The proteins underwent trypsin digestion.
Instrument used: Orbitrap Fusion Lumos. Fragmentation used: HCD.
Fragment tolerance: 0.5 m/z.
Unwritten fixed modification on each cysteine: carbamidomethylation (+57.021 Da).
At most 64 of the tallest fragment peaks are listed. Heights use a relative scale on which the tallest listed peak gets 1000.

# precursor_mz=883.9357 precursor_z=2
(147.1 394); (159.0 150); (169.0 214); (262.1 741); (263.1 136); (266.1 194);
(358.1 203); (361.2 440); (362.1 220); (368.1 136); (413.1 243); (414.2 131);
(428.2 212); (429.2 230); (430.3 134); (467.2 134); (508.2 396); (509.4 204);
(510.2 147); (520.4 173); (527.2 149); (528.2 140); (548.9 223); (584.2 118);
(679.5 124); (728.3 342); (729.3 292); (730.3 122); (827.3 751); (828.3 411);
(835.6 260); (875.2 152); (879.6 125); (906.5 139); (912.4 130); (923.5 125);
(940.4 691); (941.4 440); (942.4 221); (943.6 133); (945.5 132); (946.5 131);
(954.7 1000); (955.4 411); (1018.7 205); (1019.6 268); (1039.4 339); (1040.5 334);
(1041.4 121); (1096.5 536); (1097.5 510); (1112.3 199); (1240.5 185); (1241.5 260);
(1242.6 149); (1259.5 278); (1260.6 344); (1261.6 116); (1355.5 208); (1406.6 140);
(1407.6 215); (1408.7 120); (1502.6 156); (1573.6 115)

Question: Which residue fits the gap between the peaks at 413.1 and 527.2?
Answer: Spacing 114.1 -> asparagine (N), residue mass 114.0.

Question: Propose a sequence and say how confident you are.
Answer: {"PPAFNGGGEIVGYFVDK": "90%"}

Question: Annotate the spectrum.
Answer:
- 827.3: b9+ or y7+
- 262.1: y2+
- 940.4: y8+
- 1096.5: b12+
- 941.4: y8+ iso1
- 361.2: y3+
- 508.2: y4+
- 147.1: y1+
- 728.3: y6+
- 1039.4: b11+
- 1259.5: b13+
- 835.6: y16++
- 1241.5: b13-H2O+
- 413.1: b4+
- 266.1: b3+
- 1240.5: y12+
- 527.2: b5+
- 1242.6: b13-H2O+ iso1
- 1406.6: b14+
- 912.4: a10+
- 923.5: y8-NH3+ or b10-NH3+
- 584.2: b6+

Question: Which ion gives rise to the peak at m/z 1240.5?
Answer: The ion observed at m/z 1240.5 is y12+. It represents the last 12 residues (GGGEIVGYFVDK), charge 1+.

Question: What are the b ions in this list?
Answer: b3, b4, b5, b6, b11, b12, b13 and b14.

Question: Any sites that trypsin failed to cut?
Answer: It has none.